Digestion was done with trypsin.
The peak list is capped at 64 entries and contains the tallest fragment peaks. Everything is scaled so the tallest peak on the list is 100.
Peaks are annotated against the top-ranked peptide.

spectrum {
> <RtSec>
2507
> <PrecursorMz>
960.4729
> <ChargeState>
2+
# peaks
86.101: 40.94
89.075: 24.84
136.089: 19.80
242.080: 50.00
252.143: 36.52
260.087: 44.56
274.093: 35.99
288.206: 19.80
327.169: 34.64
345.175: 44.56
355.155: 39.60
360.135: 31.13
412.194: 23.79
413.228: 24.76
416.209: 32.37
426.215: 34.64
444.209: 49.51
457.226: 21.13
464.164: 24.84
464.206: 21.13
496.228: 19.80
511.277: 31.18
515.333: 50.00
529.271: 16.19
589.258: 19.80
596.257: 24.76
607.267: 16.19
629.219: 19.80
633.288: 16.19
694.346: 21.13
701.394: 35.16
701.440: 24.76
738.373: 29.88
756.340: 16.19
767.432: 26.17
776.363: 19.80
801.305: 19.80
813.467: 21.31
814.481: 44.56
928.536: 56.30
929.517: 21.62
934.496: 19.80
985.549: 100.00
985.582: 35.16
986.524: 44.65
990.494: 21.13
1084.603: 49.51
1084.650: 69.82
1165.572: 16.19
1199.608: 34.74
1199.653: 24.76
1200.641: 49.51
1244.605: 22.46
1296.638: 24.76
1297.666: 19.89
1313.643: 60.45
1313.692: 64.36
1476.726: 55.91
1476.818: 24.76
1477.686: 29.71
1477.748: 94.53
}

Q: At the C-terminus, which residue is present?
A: Residue: arginine (R).

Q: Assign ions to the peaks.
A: 288.206 y2 +IR, 515.333 y4 +NI, 814.481 y6 +LW, 928.536 y7 +N, 985.549 y8 +G, 1199.653 y10 +DV, 1313.692 y11 +N, 260.087 b3 +N[Deamidated]GS, 444.209 b5 +IA, 607.267 b6 +Y, 242.080 b3-H2O, 355.155 b4-H2O, 589.258 b6-H2O

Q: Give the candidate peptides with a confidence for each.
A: N[Deamidated]GSIAYNDVGNLWNIIR (prob. 99%)

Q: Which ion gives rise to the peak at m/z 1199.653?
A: That's y10 at m/z 1199.653, in other words the last 10 residues (DVGNLWNIIR), charge 1+.

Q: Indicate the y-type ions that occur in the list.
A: y2, y4, y6, y7, y8, y10 and y11.